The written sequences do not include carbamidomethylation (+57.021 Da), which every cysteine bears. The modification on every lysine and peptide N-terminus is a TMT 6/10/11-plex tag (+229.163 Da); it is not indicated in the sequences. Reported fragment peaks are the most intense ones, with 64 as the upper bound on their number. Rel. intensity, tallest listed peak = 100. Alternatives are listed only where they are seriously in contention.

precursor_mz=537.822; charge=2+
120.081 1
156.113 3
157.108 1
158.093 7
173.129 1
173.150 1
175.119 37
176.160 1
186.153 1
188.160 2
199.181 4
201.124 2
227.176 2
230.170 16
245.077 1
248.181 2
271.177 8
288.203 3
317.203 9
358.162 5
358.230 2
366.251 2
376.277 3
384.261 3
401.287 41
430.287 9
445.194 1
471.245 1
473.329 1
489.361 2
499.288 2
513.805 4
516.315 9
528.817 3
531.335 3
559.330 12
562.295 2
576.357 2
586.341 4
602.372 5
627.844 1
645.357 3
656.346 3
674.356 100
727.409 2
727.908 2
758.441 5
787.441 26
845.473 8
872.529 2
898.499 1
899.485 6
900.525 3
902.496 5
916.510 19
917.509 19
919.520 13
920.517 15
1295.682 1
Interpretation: SLEDLLR (80%) / SLEDLIR (20%)
What each peak is, taking the likeliest candidate: y1-H2O at 157.108, y1-NH3 at 158.093, y1 at 175.119, LL-CO internal at 199.181, LL internal at 227.176, tag ion at 230.170, ED internal at 245.077, y2-NH3 at 271.177, y2 at 288.203, b1 at 317.203, LED internal at 358.162, y3-NH3 at 384.261, y3 at 401.287, b2 at 430.287, LEDL internal at 471.245, y4-NH3 at 499.288, y4 at 516.315, precursor-H2O^2 at 528.817, a3 at 531.335, b3 at 559.330, y5 at 645.357, b4-H2O at 656.346, b4 at 674.356, y6 at 758.441, b5 at 787.441, a6 at 872.529, b6 at 900.525

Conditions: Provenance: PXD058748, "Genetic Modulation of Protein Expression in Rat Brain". Taxonomy: Rattus norvegicus. Recorded for this sample: material: whole brain. The digest was prepared with trypsin. MS/MS on Orbitrap Fusion, fragmentation by HCD.